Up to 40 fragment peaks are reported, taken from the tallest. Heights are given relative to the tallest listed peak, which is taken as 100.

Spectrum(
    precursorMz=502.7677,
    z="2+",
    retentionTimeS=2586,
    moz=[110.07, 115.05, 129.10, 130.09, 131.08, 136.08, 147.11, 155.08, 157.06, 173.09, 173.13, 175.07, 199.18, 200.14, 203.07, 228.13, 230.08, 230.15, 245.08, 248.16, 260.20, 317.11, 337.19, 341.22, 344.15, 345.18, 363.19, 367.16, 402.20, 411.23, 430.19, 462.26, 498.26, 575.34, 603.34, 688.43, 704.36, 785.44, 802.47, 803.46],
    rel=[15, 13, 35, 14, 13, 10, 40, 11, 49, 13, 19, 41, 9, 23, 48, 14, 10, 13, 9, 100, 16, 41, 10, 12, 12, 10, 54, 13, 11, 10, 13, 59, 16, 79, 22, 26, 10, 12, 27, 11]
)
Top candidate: SDNLLVDTK, probability 0.99
Bond coverage: 7 of 8
From protein: Cytochrome b-c1 complex subunit Rieske, mitochondrial (uqcrfs1, A7MCR1)
Order not fixed by the main ion series: S1-D2
Explained peaks:
129.10: y1-H2O
130.09: y1-NH3
147.11: y1
175.07: a2
200.14: int NL-CO
203.07: b2
228.13: int NL
230.08: int DN
230.15: y2-H2O
248.16: y2
317.11: b3
341.22: int NLL
345.18: y3-H2O
363.19: y3
402.20: a4
430.19: b4
462.26: y4
575.34: y5
688.43: y6
785.44: y7-NH3
802.47: y7

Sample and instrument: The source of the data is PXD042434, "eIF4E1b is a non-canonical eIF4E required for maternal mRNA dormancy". Species sampled: Danio rerio. Proteins were subjected to digestion with trypsin. Fragmentation = HCD.